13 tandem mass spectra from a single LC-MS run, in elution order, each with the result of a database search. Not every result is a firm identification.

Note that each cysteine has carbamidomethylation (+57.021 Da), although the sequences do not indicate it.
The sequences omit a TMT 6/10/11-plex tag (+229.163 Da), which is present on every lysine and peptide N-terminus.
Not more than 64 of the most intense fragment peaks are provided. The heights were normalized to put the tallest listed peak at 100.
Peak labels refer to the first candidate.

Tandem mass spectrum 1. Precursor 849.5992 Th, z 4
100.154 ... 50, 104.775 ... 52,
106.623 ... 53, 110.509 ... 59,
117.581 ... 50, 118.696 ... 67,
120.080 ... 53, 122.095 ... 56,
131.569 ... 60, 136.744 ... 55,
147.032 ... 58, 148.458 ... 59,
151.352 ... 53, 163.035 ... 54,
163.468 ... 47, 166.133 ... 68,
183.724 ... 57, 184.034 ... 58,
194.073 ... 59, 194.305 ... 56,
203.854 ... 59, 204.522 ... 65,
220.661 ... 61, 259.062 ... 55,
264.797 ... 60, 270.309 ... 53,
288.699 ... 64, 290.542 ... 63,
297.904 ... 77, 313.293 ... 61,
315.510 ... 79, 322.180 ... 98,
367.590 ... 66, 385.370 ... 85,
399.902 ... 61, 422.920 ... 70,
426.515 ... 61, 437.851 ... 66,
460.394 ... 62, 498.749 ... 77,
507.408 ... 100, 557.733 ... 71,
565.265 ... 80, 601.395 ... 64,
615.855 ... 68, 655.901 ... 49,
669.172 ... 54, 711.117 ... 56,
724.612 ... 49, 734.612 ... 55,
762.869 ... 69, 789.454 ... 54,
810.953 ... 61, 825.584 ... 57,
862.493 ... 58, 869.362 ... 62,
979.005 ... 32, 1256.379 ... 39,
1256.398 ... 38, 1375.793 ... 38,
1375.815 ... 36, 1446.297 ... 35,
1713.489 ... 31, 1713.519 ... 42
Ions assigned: none made
Call: no peptide assigned

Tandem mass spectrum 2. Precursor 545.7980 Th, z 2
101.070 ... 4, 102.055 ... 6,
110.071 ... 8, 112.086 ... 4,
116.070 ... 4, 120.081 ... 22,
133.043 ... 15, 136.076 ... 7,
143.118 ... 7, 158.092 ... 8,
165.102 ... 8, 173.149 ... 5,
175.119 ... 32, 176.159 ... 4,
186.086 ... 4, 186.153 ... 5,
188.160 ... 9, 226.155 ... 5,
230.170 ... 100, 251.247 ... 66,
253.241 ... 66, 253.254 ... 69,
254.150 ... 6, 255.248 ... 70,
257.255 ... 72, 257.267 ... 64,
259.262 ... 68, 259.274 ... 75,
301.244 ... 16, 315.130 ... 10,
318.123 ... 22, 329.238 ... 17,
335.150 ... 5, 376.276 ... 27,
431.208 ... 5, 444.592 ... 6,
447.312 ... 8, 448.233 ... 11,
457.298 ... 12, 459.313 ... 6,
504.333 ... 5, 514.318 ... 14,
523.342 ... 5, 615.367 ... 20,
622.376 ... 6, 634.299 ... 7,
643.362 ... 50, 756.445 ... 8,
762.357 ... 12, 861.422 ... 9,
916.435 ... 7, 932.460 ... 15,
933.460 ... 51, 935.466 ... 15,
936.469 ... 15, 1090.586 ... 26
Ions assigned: 101.070: immonium Q, 102.055: immonium E, 112.086: immonium R-17, 133.043: immonium C(cam), 158.092: y1-17, 175.119: y1, 230.170: intact tag, 301.244: a1, 318.123: y2-17, 329.238: b1, 335.150: y2, 431.208: y3-17, 448.233: y3, 457.298: b2, 514.318: b3, 615.367: a4, 634.299: y5, 643.362: b4, 756.445: b5, 762.357: y6, 1090.586: p
Call: VQGELCR
Estimated confidence: fairly confident, 90%
Monoisotopic mass: 1089.5804 Da; Precursor mass error: +1.0 ppm; Matched intensity: 32%; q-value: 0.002

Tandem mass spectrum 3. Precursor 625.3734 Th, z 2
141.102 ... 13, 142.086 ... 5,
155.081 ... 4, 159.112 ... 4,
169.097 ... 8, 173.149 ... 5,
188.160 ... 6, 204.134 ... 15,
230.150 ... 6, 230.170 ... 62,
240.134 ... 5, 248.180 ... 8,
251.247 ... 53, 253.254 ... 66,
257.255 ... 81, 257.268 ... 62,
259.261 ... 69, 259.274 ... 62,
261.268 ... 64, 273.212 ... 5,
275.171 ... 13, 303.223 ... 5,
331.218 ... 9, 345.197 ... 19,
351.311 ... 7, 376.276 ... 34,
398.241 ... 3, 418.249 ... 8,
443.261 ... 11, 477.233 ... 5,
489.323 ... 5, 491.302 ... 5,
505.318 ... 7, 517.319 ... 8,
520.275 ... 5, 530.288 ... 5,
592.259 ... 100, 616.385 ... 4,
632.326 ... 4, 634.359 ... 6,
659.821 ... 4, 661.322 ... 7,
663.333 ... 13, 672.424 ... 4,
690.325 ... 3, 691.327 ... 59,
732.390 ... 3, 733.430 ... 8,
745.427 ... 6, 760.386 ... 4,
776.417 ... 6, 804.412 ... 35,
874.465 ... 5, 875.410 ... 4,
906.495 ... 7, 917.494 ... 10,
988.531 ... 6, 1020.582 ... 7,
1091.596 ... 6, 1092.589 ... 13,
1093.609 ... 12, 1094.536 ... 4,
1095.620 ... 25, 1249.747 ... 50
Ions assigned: 230.170: intact tag, 303.223: a1, 331.218: b1, 376.276: y1, 418.249: b2, 489.323: a3, 505.318: y2, 517.319: b3, 616.385: b4, 634.359: y3, 733.430: y4, 745.427: b5, 874.465: b6, 1249.747: p
Call: TSVVEEK
Estimated confidence: leaning, 75%

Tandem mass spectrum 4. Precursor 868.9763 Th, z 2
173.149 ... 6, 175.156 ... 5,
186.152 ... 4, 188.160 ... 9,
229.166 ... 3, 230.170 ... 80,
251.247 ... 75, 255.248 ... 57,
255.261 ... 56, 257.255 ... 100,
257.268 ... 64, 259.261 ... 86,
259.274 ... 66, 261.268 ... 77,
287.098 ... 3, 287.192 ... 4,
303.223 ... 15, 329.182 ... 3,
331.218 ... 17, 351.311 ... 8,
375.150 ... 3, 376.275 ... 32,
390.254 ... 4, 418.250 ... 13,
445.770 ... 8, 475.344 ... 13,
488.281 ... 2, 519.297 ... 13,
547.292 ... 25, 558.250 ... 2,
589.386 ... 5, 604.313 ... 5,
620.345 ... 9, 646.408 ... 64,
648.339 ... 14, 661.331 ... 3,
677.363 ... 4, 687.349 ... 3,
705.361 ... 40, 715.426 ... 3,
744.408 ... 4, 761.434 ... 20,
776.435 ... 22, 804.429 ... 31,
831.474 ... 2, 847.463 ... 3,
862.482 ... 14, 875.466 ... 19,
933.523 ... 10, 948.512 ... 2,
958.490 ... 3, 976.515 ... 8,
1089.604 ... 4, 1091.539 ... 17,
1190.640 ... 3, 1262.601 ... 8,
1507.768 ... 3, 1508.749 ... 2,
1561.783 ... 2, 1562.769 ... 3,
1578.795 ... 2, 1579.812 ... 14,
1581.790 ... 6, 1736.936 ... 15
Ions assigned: 230.170: intact tag, 303.223: a1, 329.182: int(TGVA), 331.218: b1, 375.150: int(SETG), 376.275: y1, 390.254: a2, 418.250: b2, 475.344: y2, 519.297: a3, 547.292: b3, 589.386: y3, 620.345: a4, 646.408: y4, 648.339: b4, 677.363: a5, 687.349: b5-18, 705.361: b5, 776.435: a6, 804.429: b6, 875.466: b7, 976.515: b8
Call: TSETGVATNGNVK as its M+1 isotope
Estimated confidence: fairly confident, 90%
Monoisotopic mass: 1734.9518 Da; Matched intensity: 36%

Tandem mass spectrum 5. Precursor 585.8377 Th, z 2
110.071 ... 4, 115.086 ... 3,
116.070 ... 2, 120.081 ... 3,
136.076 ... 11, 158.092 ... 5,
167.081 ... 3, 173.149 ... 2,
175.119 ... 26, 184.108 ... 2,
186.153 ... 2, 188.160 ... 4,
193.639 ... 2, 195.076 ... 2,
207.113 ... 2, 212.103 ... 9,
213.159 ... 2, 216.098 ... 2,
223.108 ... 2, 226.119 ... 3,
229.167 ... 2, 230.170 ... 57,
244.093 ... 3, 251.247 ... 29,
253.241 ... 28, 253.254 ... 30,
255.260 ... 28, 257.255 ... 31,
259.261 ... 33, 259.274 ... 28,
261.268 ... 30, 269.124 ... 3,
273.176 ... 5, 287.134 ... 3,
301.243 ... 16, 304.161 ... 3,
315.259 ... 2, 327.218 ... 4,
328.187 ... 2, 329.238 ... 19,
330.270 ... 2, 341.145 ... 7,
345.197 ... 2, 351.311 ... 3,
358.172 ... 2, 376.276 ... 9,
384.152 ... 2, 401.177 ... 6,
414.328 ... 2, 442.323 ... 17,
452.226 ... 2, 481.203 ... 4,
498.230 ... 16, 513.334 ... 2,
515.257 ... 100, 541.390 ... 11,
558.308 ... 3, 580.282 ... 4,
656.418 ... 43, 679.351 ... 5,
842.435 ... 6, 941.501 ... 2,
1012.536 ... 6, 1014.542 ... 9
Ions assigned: 158.092: y1-17, 175.119: y1, 230.170: intact tag, 287.134: y2-17, 301.243: a1, 304.161: y2, 328.187: int(LVD), 329.238: b1, 341.145: int(PNE), 401.177: y3-17, 414.328: a2, 442.323: b2, 498.230: y4-17, 515.257: y4, 541.390: b3, 656.418: b4, 842.435: y7
Call: VLVDPNER
Estimated confidence: fairly confident, 85%
Monoisotopic mass: 1169.6607 Da; Precursor mass error: +0.1 ppm; Matched intensity: 48%; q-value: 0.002

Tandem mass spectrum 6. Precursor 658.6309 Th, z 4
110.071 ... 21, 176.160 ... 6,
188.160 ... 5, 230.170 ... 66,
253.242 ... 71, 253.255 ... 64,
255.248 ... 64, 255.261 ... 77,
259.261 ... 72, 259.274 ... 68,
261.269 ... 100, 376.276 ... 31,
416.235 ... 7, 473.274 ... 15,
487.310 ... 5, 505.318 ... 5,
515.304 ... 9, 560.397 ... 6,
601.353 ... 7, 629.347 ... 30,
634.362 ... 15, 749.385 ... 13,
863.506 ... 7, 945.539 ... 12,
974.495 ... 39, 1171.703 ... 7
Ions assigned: 230.170: intact tag, 376.276: y1, 473.274: b4^2, 487.310: y2-18, 505.318: y2, 634.362: y3, 749.385: y4, 945.539: b4, 974.495: y6, 1171.703: b6
Call: KNEDLLKEPQDEEK
Estimated confidence: confident, 99%
Monoisotopic mass: 2630.4938 Da; Precursor mass error: +0.2 ppm; Matched intensity: 25%; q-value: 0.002

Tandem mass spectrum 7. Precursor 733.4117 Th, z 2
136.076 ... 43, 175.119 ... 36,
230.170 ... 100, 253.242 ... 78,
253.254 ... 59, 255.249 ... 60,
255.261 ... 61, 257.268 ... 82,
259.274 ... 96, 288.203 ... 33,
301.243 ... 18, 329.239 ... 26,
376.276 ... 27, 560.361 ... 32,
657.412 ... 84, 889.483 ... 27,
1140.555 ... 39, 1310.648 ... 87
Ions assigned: none made
Call: unidentified

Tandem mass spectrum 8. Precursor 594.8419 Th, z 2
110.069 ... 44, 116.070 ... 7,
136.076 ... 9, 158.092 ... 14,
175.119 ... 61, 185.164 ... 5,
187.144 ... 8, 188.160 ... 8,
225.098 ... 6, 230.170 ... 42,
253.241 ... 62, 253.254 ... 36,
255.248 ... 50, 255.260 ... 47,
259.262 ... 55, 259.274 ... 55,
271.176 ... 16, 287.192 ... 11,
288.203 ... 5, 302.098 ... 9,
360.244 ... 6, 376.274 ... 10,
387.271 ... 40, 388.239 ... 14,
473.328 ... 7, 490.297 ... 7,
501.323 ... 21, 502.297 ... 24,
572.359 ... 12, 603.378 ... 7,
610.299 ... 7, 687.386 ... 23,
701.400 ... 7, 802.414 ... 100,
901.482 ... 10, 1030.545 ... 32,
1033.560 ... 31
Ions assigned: 158.092: y1-17, 175.119: y1, 230.170: intact tag, 271.176: y2-17, 287.192: b1, 288.203: y2, 302.098: int(ADD), 360.244: a2, 387.271: y3, 388.239: b2, 473.328: a3, 501.323: b3, 502.297: y4, 572.359: b4, 687.386: b5, 802.414: b6, 901.482: b7
Call: GTLADDVLR
Estimated confidence: confident, 99%
Monoisotopic mass: 1187.6713 Da; Precursor mass error: -1.7 ppm; Matched intensity: 46%; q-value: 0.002

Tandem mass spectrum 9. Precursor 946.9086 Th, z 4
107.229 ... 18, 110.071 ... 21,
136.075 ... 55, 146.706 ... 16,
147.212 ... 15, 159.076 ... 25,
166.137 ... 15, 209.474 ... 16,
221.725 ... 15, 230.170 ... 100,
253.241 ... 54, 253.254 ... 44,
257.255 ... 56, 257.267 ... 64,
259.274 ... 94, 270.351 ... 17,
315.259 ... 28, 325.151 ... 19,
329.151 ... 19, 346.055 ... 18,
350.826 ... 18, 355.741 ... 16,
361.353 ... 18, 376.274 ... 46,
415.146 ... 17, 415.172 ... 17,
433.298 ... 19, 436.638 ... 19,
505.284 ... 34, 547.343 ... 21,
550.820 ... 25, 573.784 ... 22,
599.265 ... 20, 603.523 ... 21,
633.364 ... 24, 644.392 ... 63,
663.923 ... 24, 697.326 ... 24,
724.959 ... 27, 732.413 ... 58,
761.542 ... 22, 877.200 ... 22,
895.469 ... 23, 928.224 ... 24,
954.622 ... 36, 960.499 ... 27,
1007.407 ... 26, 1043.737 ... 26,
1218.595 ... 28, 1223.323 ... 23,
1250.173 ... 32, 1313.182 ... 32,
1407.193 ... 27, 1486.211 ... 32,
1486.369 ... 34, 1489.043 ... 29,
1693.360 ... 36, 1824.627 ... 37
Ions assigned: 136.075: immonium Y, 230.170: intact tag, 315.259: a1, 376.274: y1, 433.298: y2, 547.343: y3, 644.392: y4, 732.413: b4, 895.469: b5
Call: IPYEYVNDDYCDCNDGTDEPGTSACPNGK
Estimated confidence: tentative, 60%

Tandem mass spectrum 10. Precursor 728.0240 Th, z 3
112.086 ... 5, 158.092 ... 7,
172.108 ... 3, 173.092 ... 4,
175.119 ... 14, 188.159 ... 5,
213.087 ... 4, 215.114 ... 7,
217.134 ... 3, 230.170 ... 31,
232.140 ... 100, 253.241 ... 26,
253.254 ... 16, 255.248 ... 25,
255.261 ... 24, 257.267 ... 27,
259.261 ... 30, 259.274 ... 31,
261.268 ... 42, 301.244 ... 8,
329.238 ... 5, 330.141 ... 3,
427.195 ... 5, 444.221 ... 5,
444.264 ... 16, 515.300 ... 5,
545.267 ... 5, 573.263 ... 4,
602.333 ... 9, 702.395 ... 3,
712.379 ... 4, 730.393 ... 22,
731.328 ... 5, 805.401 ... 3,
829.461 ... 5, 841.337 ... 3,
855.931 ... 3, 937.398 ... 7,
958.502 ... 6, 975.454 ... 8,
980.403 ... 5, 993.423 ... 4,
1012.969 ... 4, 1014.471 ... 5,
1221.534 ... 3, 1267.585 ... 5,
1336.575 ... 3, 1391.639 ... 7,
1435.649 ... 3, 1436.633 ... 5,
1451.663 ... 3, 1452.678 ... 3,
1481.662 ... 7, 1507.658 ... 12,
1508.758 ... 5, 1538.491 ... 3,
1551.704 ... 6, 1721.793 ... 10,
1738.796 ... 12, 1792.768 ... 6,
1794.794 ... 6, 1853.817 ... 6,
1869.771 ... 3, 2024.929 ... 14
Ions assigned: 112.086: immonium R-17, 158.092: y1-17, 175.119: y1, 215.114: y2-17, 230.170: intact tag, 232.140: y2, 301.244: a1, 329.238: b1, 444.264: b2, 1738.796: y14, 1853.817: y15
Call: VDCWDLESTVTCVRGR
Estimated confidence: tentative, 50%

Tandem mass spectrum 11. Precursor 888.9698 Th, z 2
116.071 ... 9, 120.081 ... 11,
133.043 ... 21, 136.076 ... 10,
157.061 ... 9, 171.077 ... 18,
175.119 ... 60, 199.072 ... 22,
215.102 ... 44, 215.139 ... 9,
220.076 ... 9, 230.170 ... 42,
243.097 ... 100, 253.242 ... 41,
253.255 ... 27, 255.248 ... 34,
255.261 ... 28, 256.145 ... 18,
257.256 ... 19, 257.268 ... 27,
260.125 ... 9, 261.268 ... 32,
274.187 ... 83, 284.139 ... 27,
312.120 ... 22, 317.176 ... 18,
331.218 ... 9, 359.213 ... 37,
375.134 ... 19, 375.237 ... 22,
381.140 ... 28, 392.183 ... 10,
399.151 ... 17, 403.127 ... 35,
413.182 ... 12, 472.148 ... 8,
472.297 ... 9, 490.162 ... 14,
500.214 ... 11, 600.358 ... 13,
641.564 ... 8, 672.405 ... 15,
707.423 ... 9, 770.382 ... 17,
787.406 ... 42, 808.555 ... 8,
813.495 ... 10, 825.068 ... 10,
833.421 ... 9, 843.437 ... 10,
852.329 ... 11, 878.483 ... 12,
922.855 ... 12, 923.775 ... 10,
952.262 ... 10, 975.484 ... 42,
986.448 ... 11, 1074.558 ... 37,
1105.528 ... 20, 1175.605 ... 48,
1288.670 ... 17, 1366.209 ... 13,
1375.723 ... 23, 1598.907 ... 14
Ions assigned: 120.081: immonium F, 175.119: y1, 230.170: intact tag, 274.187: y2, 331.218: a1, 359.213: b1, 472.297: b2, 600.358: b3, 672.405: y6, 843.437: b5, 1105.528: b7
Call: ELQNEFDIIGDVR
Estimated confidence: fairly confident, 90%
Monoisotopic mass: 1775.9257 Da; Precursor mass error: -0.3 ppm; Matched intensity: 22%; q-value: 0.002

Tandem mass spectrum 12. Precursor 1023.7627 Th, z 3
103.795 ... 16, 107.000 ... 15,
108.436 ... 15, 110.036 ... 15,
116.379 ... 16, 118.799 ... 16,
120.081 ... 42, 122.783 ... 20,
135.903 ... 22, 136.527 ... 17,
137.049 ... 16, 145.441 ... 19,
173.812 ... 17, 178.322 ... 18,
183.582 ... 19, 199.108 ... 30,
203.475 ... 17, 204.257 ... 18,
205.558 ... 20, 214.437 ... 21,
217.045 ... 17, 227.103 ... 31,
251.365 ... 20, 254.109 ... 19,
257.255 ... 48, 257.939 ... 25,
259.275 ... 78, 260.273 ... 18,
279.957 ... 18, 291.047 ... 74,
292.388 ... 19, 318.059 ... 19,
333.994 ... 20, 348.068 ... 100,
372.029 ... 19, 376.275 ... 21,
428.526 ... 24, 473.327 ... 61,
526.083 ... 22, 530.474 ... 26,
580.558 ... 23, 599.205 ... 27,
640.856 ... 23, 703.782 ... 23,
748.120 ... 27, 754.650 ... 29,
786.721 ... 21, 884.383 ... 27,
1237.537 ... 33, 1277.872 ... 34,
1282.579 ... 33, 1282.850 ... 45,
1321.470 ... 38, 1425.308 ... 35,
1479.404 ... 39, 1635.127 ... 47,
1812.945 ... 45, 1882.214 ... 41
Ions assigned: none made
Call: none found

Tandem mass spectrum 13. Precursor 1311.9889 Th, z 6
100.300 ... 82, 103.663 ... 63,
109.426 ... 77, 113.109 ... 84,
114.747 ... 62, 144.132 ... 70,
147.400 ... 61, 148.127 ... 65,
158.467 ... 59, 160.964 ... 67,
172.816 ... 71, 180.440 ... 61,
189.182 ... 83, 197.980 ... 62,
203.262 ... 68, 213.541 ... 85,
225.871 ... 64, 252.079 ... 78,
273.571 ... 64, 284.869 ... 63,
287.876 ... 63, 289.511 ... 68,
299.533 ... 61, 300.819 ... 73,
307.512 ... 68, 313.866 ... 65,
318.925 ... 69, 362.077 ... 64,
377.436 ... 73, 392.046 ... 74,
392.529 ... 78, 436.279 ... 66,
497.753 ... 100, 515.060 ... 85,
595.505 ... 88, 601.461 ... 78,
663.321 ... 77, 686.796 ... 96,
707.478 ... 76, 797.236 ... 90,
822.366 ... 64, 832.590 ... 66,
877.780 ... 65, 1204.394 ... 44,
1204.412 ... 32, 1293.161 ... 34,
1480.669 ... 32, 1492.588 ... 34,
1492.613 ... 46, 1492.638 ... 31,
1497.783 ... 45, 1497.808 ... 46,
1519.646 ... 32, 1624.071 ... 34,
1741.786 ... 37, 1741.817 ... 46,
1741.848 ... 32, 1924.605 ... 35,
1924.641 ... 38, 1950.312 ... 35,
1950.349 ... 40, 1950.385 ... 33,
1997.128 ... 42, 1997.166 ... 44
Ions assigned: none made
Call: no peptide assigned

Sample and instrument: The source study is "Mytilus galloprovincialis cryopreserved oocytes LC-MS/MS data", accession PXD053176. In terms of species, the sample is from Mytilus galloprovincialis. Sample conditions: material: oocytes; multiplexed conditions: seawater control, DMSO 1.5 M, ethylene glycol 1.5 M, each cryoprotectant with flash freezing or monitored slow freezing; fraction: 3. Cleaved with trypsin. Measured on LTQ Orbitrap Elite.